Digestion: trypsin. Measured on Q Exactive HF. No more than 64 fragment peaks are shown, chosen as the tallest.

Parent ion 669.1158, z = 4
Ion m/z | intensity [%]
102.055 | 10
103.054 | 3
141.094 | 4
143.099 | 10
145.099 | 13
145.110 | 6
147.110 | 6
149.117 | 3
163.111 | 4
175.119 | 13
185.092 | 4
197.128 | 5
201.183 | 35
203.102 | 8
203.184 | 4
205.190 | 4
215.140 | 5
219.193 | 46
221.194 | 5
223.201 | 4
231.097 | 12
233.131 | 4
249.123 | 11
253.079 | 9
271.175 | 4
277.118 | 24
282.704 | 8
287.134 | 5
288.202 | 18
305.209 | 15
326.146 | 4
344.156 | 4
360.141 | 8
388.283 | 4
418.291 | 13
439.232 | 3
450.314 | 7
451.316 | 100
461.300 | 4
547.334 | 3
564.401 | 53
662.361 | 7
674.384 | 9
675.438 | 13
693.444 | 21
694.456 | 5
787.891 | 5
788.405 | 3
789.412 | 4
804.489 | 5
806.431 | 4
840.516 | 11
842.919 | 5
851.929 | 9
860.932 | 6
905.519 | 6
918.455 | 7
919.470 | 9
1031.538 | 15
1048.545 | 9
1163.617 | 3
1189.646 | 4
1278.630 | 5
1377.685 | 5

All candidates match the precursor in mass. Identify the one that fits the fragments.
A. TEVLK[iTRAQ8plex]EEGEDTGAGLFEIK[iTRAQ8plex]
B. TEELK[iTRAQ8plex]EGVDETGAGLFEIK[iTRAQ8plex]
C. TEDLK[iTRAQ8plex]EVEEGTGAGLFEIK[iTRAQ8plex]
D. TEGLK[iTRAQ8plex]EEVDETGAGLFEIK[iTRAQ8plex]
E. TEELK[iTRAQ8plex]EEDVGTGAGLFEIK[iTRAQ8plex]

Answer: E, TEELK[iTRAQ8plex]EEDVGTGAGLFEIK[iTRAQ8plex].

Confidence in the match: 0.99
What each peak is:
- imm(E), 102.055
- a2, 203.102
- b2, 231.097
- internal FE-CO, 249.123
- internal FE, 277.118
- y2^2, 282.704
- internal GTGA, 287.134
- b3, 360.141
- y1, 451.316
- y2, 564.401
- y3-H2O, 675.438
- y3, 693.444
- b12-H2O^2, 787.891
- y4, 840.516
- b14-H2O^2, 851.929
- b14^2, 860.932
- b5, 905.519
- b7, 1163.617
- b8, 1278.630
- b9, 1377.685